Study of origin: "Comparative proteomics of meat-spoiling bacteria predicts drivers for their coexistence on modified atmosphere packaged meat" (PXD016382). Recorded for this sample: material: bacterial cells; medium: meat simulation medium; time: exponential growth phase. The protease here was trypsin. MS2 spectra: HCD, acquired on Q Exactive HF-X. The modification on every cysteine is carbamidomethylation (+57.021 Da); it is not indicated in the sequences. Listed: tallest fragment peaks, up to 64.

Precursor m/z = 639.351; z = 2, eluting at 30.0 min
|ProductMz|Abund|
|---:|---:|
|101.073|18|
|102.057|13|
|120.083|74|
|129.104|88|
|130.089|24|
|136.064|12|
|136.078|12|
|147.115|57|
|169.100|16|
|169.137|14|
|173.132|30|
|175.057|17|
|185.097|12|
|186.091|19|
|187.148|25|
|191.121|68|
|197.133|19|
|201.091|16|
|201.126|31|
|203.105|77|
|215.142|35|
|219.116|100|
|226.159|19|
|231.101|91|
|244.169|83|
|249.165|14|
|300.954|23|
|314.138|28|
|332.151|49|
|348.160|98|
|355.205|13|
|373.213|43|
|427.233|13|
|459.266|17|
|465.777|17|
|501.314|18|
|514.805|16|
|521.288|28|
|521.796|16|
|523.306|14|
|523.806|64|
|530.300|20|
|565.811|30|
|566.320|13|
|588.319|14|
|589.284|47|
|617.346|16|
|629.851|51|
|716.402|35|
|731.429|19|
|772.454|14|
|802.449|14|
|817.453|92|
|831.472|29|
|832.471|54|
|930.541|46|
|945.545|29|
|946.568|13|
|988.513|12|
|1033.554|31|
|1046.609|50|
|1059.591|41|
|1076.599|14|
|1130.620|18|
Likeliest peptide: FAEITTNKPEK
Assignment confidence: 99%
PTMs: none | Chemical formula: C57H92N14O19 | Calculated mass: 1276.6663 Da | Explained intensity: 43% | Protein: Large ribosomal subunit protein uL2 (rplB, A0A1D2JV97) | Position in protein: 21-31
Labelled peaks: y1 at 147.115 | y3 at 373.213 | y4 at 501.314 | y6 at 716.402 | y7 at 817.453 | y8 at 930.541 | y8 2+ at 465.777 | y9 at 1059.591 | y9 2+ at 530.300 | y10 at 1130.620 | y10 2+ at 565.811 | b2 at 219.116 | b3 at 348.160 | y1-H2O at 129.104 | y1-NH3 at 130.089 | y3-H2O at 355.205 | y9-H2O 2+ at 521.288 | a2 at 191.121 | immonium E at 102.057 | immonium F at 120.083